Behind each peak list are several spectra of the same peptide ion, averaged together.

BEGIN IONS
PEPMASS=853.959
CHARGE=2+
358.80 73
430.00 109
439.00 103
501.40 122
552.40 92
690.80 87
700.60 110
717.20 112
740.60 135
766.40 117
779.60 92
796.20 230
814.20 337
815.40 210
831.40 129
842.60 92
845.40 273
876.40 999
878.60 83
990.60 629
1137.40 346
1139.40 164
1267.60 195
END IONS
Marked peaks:
501.40: y5
779.60: y7 +DY
876.40: y8 +P
439.00: y8++
990.60: y9 +N
1137.40: y10 +F
690.80: y12++ +LE
717.20: b6
831.40: b7 +N
552.40: b5-H2O
430.00: y4 or y8-H2O++
Match: LITLEFNPDYAAIAR (confident, 99%)
PTMs: none
Calculated monoisotopic mass: 1705.9039 Da
Bond coverage: 6 of 14
Protein match: Catechol O-methyltransferase A (comta, F4ZGF2)
Order not shown by the fragments: L1-T3, L4-E5, D9-Y10, A11-R15

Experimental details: The sample was sourced from Danio rerio. Spectra were acquired by CID fragmentation. Expect fragment mass errors of up to 0.5 m/z.